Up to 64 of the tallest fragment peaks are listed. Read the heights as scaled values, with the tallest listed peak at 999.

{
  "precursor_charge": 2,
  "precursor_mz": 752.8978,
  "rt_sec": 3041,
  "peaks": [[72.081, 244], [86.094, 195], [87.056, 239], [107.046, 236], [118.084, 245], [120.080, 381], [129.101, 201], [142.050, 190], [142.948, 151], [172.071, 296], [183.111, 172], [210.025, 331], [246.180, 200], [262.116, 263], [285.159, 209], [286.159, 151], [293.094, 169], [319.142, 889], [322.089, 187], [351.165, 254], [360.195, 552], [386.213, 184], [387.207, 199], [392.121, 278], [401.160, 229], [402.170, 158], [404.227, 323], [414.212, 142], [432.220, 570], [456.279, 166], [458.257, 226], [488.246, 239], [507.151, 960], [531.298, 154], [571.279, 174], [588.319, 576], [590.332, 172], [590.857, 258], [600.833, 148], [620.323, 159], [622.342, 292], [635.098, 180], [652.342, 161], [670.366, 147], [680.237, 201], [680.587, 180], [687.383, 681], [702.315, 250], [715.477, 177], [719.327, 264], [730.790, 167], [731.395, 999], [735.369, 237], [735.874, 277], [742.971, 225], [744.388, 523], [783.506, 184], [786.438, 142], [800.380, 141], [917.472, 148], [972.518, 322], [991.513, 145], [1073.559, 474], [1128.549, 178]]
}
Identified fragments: b3 (319.14) | y6 (687.38) | y5 (588.32) | b4 (432.22) | y3 (360.20) | p-NH3^2 (744.39) | y10 (1073.56) | immonium F (120.08) | a4 (404.23) | y9 (972.52) | internal NG (172.07) | y12^2 (622.34) | b7 (719.33) | b2 (262.12) | b7-NH3 (702.32) | immonium V (72.08) | immonium N (87.06) | y8^2 (458.26) | immonium L/I (86.09) | b11-NH3 (1128.55) | y4 (531.30) | b9 (917.47) | y6-NH3 (670.37) | b4-H2O (414.21) | b8-H2O (800.38)
Likeliest peptide: FNGLTGEVVGK[Carbamyl]QGR
Match probability: 0.90
Monoisotopic mass: 1503.7794 Da
Error: +1.1 ppm
Share of listed intensity explained: 48%
Backbone bonds with an ion: 10 of 13
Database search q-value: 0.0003
Protein: Large ribosomal subunit protein eL21 (rpl21R, I3R877)
Position in protein: 57-70
Order taken from the database: F1-N2, Q12-R14

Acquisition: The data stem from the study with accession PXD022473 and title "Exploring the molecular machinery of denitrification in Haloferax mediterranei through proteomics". Species: Haloferax mediterranei ATCC 33500. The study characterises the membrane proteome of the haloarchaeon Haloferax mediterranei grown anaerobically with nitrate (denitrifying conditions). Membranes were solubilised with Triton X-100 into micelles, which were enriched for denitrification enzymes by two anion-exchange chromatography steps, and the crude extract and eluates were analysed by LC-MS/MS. The protease here was trypsin. Peptide fragmentation: CID.